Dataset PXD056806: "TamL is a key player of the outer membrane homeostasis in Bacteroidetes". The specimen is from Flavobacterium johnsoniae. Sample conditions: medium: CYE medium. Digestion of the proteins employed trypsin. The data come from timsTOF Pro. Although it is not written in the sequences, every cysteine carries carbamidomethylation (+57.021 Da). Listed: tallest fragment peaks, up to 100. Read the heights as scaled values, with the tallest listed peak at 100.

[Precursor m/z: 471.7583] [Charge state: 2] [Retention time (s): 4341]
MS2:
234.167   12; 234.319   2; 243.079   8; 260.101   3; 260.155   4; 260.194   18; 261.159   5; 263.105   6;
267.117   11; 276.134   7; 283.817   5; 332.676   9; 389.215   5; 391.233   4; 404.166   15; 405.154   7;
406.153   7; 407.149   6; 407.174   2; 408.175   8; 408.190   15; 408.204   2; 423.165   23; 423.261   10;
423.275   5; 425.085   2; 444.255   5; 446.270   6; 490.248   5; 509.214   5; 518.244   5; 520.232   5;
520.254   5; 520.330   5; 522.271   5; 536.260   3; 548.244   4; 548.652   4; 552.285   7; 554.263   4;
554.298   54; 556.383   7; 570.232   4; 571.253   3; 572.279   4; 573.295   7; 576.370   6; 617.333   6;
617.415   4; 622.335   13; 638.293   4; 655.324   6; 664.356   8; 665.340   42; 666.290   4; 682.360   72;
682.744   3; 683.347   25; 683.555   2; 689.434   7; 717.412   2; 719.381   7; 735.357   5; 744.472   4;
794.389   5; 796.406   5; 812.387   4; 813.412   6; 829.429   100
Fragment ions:
mz,ion
260.194,y2
423.261,y3
554.298,y4
682.360,y5
829.429,y6
261.159,b2
389.215,b3
520.254,b4
796.406,b6
665.340,y5-NH3
812.387,y6-NH3
666.290,b5-NH3
276.134,int(FQ)
407.174,int(FQM)
Match: LFQMYLK
Reliability: 99%
Modified residues: none
Intensity explained: 48%
Bond coverage: 6 of 6
Observed mass: 941.502 Da